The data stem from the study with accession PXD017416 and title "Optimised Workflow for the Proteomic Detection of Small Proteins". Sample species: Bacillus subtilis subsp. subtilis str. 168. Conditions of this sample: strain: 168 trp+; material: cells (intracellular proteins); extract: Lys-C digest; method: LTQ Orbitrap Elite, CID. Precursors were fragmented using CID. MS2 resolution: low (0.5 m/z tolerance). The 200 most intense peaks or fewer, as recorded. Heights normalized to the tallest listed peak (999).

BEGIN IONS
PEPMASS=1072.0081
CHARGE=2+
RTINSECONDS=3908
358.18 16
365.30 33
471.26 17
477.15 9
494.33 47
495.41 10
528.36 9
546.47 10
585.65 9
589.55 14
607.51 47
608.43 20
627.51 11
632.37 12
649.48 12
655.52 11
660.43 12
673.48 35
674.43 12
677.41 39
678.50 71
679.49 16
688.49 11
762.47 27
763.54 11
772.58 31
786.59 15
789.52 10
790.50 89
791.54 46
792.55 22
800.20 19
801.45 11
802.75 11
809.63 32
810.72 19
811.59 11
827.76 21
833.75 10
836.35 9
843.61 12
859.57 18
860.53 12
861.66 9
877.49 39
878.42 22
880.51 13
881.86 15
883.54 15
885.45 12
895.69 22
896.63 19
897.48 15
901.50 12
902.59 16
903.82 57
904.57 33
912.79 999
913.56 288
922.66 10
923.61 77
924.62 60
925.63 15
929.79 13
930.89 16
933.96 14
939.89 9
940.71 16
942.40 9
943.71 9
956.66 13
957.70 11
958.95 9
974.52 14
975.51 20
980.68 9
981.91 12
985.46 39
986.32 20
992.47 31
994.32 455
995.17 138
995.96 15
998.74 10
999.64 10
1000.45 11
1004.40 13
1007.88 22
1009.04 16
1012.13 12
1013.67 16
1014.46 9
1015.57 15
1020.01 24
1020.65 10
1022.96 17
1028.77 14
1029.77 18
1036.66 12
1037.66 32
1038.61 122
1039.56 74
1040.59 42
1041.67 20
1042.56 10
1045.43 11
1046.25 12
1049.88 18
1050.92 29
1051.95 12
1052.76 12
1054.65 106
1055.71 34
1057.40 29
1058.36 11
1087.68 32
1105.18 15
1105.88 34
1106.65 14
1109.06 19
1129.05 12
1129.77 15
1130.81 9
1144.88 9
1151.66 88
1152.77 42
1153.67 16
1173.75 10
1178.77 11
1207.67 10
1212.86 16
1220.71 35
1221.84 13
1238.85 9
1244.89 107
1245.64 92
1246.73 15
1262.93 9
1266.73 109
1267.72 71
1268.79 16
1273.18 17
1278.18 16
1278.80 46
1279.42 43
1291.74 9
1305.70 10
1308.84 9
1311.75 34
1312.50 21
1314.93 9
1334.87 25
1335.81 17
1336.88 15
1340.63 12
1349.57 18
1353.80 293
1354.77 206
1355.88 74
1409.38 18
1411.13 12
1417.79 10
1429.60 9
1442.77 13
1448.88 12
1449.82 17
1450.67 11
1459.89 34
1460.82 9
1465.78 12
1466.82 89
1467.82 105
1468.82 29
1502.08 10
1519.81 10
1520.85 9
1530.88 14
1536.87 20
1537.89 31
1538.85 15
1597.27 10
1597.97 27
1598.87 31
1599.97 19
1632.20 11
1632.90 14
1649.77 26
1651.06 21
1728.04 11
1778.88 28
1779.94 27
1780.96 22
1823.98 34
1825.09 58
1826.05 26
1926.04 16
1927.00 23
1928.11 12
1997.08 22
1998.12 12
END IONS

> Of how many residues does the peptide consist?
Number of residues: 19.

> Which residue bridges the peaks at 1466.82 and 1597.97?
With a residue mass of 131.04, methionine (M) matches the gap of 131.15.

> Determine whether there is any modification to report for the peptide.
No, nothing to report.

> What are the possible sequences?
GVYPEMLSDLDNMALEFAK
Probability: 0.99
Close rivals: none

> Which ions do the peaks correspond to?
365.30 [y3+], 494.33 [y4+], 495.41 [y4+ isotope], 607.51 [y5+], 608.43 [y5+ isotope], 677.41 [b6+], 678.50 [y6+], 679.49 [y6+ isotope], 762.47 [a7+], 772.58 [b7-H2O+], 790.50 [b7+], 809.63 [y7+], 810.72 [y7+ isotope], 877.49 [b8+], 878.42 [b8+ isotope], 912.79 [y16++], 923.61 [y8+], 992.47 [b9+], 994.32 [y17++], 1038.61 [y9+], 1039.56 [y9+ isotope], 1087.68 [b10-H2O+], 1151.66 [y10+], 1152.77 [y10+ isotope], 1220.71 [b11+], 1221.84 [b11+ isotope], 1266.73 [y11+], 1267.72 [y11+ isotope], 1353.80 [y12+], 1354.77 [y12+ isotope], 1466.82 [y13+], 1536.87 [b14+], 1597.97 [y14+], 1598.87 [y14+ isotope], 1649.77 [b15+], 1778.88 [b16+], 1779.94 [b16+ isotope], 1823.98 [y16+], 1997.08 [b18+], 1998.12 [b18+ isotope]

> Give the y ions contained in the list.
y3, y4, y5, y6, y7, y8, y9, y10, y11, y12, y13, y14, y16 and y17.

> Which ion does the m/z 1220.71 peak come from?
The ion b11+ gives the peak at m/z 1220.71; it corresponds to the first 11 residues (GVYPEMLSDLD), charge 1+.